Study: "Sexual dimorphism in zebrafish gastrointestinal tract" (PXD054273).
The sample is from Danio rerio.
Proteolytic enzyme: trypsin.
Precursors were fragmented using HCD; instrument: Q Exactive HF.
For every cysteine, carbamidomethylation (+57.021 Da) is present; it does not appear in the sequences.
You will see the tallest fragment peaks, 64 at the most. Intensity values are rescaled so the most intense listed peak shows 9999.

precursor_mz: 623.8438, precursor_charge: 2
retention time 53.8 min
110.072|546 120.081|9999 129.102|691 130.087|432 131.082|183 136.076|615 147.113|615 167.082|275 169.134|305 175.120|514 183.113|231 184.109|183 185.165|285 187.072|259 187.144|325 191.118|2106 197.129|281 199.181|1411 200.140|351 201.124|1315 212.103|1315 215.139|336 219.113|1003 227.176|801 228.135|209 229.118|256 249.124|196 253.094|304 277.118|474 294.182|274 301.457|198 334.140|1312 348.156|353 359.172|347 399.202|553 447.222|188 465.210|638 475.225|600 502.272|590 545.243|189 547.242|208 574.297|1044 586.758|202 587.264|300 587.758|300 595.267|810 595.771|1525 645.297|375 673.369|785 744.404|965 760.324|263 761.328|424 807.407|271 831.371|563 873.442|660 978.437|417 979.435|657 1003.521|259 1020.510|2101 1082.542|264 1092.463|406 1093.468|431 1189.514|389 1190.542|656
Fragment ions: y1 +R at 175.120 | y4 +GNE at 475.225 | y5 +V at 574.297 | y6 +V at 673.369 | y7 +A at 744.404 | y8 +E at 873.442 | y9 +F at 1020.510 | b2 +II at 227.176 | a2 at 199.181 | FE-CO internal at 249.124 | FE internal at 277.118 | FEA internal at 348.156 | FEAV internal at 447.222 | F immonium at 120.081
Assignment: IIFEAVVGNER 99%
Mods: none
Chemical formula: C56H91N15O17
Precursor mass error: +1.1 ppm
Intensity explained: 44%
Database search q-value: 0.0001
Protein: MAM and LDL-receptor class A domain-containing protein 1 (si:ch211-106h4.4, A0AC58HM55)
Residues: 507-517
Organism: Danio rerio
Measured neutral mass: 1245.673 Da
Stretches of unproven order: G8-E10